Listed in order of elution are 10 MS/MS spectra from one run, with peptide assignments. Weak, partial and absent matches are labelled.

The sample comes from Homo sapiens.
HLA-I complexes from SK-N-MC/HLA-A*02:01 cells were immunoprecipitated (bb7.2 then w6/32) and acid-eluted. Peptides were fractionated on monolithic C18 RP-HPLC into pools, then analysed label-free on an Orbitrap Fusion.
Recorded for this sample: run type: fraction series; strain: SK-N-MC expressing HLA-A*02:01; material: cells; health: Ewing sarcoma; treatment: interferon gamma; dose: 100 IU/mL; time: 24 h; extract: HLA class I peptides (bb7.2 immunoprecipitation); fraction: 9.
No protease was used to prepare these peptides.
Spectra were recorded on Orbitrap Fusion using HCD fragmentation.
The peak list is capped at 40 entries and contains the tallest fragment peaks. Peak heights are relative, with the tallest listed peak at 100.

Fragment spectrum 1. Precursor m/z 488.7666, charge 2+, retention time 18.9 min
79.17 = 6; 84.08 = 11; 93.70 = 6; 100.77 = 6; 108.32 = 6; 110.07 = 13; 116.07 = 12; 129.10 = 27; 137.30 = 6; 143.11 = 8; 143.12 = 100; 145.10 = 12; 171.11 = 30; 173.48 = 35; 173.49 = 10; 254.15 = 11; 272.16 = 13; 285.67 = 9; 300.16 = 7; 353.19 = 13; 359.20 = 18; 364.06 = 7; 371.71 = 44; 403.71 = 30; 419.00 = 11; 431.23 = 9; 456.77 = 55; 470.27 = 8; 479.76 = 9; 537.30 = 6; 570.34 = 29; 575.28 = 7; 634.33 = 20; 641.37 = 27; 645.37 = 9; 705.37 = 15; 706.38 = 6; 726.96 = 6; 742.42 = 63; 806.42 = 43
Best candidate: AVTAM(+15.99)KSRP [highly likely, 95%]
Peak annotations: 143.12 [a2] | 742.42 [y7-CH4SO] | 456.77 [precursor-CH4SO++] | 371.71 [y7-CH4SO++] | 806.42 [y7] | 403.71 [y7++] | 171.11 [b2] | 570.34 [y5-CH4SO] | 641.37 [y6-CH4SO] | 634.33 [y5] | 359.20 [y3] | 272.16 [b3] | 116.07 [y1] | 84.08 [imm K-NH3] | 254.15 [b3-H2O] | 431.23 [b8++] | 479.76 [precursor-H2O++] | 470.27 [y4-NH3]

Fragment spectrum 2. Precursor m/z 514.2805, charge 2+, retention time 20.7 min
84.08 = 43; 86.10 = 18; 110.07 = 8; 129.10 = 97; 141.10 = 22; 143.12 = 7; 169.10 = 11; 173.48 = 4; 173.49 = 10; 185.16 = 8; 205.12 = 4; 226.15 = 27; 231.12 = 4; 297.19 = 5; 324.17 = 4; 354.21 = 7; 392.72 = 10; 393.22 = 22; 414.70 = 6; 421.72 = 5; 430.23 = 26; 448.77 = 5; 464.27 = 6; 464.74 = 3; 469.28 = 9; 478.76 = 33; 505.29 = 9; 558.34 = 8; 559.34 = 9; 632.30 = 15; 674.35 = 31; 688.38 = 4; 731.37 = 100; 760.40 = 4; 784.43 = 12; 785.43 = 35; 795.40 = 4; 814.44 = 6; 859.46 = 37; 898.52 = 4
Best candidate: APKGPSRESV [highly likely, 95%]
Peak annotations: 731.37 [y7] | 84.08 [imm K-NH3] | 859.46 [y8] | 478.76 [y9++] | 674.35 [y6] | 226.15 [int(PK)] | 430.23 [y8++] | 141.10 [a2] | 169.10 [b2] | 354.21 [b4] | 297.19 [b3] | 421.72 [y8-NH3++] | 205.12 [y2]

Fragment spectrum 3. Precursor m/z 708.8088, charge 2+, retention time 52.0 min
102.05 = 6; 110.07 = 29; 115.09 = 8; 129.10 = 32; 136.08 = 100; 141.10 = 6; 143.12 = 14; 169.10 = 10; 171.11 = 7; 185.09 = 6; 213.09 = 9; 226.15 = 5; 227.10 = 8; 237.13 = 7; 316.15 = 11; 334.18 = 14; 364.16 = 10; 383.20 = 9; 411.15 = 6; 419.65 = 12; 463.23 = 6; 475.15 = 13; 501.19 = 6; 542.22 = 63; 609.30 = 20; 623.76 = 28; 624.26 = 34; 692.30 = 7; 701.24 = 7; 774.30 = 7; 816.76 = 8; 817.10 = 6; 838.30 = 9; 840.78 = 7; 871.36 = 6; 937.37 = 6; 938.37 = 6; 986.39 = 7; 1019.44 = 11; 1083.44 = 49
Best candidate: GLYPDM(+15.99)DPEHVGA [almost certain, 98%]
Peak annotations: 136.08 [imm Y] | 542.22 [y10++] | 1083.44 [y10] | 624.26 [y11++ isotope] | 110.07 [imm H] | 623.76 [y11++] | 609.30 [y6] | 334.18 [b3] | 143.12 [a2] | 475.15 [int(PDM(+15.99)D)] | 1019.44 [y10-CH4SO] | 364.16 [int(PEH)] | 383.20 [y4] | 213.09 [int(PD)] | 227.10 [int(PE)] | 701.24 [int(PDM(+15.99)DPE)] | 171.11 [b2] | 237.13 [int(HV)] | 986.39 [y9] | 102.05 [imm E] | 871.36 [y8] | 185.09 [int(PD-CO)] | 463.23 [int(PEHV)]

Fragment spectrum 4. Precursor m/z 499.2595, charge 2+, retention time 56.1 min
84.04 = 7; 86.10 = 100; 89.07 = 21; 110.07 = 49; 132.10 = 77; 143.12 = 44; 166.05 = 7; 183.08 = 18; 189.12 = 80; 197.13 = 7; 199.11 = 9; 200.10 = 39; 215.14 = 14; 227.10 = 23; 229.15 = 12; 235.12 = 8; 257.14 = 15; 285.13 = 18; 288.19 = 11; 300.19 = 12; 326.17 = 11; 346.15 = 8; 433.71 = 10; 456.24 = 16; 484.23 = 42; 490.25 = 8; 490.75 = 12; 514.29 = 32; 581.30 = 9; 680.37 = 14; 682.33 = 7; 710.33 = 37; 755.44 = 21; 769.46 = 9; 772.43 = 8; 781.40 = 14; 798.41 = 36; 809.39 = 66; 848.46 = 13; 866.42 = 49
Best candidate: AQFHPEVGL [almost certain, 99%]
Peak annotations: 86.10 [imm L/I] | 189.12 [y2] | 132.10 [y1] | 809.39 [b7] | 110.07 [imm H] | 866.42 [b8] | 484.23 [b4] | 200.10 [b2] | 710.33 [b6] | 798.41 [y7] | 514.29 [y5] | 227.10 [int(PE)] | 183.08 [b2-NH3] | 285.13 [int(FH)] | 456.24 [a4] | 257.14 [int(FH-CO)] | 781.40 [a7] | 490.75 [precursor-NH3++] | 288.19 [y3] | 326.17 [int(PEV)] | 433.71 [b8++] | 199.11 [int(PE-CO)] | 490.25 [precursor-H2O++] | 235.12 [int(HP)] | 84.04 [imm E-H2O] | 682.33 [a6]

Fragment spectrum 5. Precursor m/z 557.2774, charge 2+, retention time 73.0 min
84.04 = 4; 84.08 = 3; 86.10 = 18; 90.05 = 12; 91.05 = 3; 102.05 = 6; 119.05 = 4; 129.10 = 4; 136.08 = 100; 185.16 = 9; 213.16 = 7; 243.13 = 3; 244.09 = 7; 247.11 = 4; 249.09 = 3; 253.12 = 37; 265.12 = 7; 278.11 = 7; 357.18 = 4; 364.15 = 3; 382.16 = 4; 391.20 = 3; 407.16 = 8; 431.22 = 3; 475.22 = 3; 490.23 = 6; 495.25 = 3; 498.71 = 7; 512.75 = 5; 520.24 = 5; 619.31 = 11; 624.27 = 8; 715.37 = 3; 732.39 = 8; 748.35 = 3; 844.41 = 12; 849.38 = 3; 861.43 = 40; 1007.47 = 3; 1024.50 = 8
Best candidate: VLYNEIEYA [almost certain, 99%]
Peak annotations: 136.08 [imm Y] | 861.43 [b7] | 253.12 [y2] | 86.10 [imm L/I] | 90.05 [y1] | 844.41 [b7-NH3] | 619.31 [b5] | 185.16 [a2] | 1024.50 [b8] | 407.16 [int(YNE)] | 732.39 [b6] | 278.11 [int(YN)] | 244.09 [int(NE)] | 213.16 [b2] | 102.05 [imm E] | 520.24 [int(LYNE)] | 84.04 [imm E-H2O] | 382.16 [y3] | 357.18 [int(NEI)] | 364.15 [y3-H2O] | 1007.47 [b8-NH3] | 495.25 [y4] | 243.13 [int(EI)] | 715.37 [b6-NH3] | 391.20 [int(LYN)]

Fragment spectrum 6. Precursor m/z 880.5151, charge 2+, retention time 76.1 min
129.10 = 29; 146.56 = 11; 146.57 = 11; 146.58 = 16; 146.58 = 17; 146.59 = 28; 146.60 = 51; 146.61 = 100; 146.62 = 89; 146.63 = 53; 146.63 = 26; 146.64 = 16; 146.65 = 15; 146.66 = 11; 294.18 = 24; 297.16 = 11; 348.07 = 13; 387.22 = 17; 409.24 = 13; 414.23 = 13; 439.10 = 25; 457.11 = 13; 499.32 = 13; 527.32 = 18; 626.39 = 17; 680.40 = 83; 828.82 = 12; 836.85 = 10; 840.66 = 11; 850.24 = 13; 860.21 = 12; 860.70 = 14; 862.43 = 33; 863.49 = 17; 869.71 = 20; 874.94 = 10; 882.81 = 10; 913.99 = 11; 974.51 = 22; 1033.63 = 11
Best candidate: unknown

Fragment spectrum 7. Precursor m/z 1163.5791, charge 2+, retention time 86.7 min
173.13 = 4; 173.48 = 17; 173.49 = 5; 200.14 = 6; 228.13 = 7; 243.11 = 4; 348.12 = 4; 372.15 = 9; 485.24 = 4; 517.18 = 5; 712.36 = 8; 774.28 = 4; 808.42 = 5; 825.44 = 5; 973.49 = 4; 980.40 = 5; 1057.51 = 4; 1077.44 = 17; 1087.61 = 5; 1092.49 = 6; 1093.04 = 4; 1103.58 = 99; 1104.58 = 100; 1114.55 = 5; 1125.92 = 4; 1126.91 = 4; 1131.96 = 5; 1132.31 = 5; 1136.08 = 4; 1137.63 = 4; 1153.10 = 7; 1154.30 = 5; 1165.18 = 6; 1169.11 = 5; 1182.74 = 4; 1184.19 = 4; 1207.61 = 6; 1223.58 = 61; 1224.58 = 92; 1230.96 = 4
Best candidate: no reliable match

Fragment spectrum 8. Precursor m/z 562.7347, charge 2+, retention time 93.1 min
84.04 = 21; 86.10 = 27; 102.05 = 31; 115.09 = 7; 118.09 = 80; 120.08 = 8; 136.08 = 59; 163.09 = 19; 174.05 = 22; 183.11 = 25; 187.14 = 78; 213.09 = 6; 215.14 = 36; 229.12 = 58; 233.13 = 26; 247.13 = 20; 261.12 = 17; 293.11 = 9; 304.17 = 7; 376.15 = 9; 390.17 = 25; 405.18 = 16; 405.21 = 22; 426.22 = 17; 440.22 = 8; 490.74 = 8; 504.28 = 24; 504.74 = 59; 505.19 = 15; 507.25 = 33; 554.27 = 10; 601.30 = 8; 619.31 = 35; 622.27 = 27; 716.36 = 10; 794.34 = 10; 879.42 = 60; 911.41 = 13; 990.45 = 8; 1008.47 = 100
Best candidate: not identified

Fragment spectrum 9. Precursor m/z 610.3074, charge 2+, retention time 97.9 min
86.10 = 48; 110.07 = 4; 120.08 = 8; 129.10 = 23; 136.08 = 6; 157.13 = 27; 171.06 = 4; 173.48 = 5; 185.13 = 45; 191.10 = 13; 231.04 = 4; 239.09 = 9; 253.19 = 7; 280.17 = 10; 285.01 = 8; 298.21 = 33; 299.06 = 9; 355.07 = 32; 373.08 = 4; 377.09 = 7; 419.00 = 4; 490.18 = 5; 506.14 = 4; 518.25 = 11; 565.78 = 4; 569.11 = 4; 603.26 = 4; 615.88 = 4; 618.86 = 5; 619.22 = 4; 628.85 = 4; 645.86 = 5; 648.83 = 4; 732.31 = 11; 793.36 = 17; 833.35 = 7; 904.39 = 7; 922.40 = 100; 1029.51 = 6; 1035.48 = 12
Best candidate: unassigned

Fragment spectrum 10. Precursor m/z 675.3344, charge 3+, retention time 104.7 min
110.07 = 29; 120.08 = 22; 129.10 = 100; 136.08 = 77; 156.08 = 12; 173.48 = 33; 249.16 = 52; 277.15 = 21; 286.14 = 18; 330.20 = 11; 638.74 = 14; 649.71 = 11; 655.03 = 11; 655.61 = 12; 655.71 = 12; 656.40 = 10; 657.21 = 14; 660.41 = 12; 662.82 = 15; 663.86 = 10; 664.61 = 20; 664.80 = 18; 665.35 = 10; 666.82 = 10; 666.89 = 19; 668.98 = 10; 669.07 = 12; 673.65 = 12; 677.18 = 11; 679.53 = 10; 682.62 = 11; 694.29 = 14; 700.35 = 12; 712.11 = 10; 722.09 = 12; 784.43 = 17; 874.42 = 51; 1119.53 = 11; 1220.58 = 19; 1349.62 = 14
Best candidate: unassigned